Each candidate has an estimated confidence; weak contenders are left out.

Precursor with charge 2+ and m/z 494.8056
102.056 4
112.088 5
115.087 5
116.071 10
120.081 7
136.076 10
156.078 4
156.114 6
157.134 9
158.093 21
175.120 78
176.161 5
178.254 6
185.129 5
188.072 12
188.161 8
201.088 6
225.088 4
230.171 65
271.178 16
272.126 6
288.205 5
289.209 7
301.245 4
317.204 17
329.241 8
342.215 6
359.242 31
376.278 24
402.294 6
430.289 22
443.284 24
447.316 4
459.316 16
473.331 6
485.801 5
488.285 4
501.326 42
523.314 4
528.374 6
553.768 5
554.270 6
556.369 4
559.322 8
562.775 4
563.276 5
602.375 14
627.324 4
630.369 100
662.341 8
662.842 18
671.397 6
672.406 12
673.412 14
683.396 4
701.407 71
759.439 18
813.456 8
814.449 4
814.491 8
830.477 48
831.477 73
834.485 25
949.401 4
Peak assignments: 175.120 -> y1+ +R; 288.205 -> y2+ +L; 359.242 -> y3+ +A; 488.285 -> y4+ +E; 559.322 -> y5+ +A; 672.406 -> y6+ +L; 317.204 -> b1+ +[TMT6plex]-S; 430.289 -> b2+ +L; 501.326 -> b3+ +A; 630.369 -> b4+ +E; 701.407 -> b5+ +A; 814.491 -> b6+ +L; 158.093 -> y1-NH3+; 271.178 -> y2-NH3+; 342.215 -> y3-NH3+; 683.396 -> b5-H2O+; 289.209 -> a1+; 402.294 -> a2+; 473.331 -> a3+; 602.375 -> a4+; 673.412 -> a5+; 485.801 -> p-H2O++; 157.134 -> int LA-CO; 185.129 -> int LA; 201.088 -> int AE; 272.126 -> int AEA; 102.056 -> imm(E); 112.088 -> imm(R-NH3); 230.171 -> tag ion
Best hit: [TMT6plex]-SLAEALR [99%]
Mods: a TMT 6/10/11-plex tag on the N-terminus | Elemental formula: C40[13C]4H78N11[15N]O13 | Calculated mass: 987.5916 Da | Error: +5.1 ppm | Share of listed intensity explained: 59% | Backbone bonds with an ion: 6 of 6 | From protein: 1-(5-phosphoribosyl)-5-[(5-phosphoribosylamino)methylideneamino] imidazole-4-carboxamide isomerase (hisA, B8FP23) | Location: 235-241 | Measured neutral mass: 987.597 Da | Specificity: one end was not made by the enzyme

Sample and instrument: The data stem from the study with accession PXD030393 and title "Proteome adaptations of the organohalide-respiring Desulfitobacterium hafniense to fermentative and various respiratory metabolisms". The sample is from Desulfitobacterium hafniense DCB-2. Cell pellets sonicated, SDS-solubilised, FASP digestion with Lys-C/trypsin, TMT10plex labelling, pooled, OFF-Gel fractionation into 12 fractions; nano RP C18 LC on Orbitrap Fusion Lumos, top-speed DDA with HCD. Recorded for this sample: strain: DCB-2; material: cells; extract: OFF-Gel peptide fraction; fraction: 06. Digestion was done with trypsin. Run on Orbitrap Fusion Lumos, fragmented with HCD.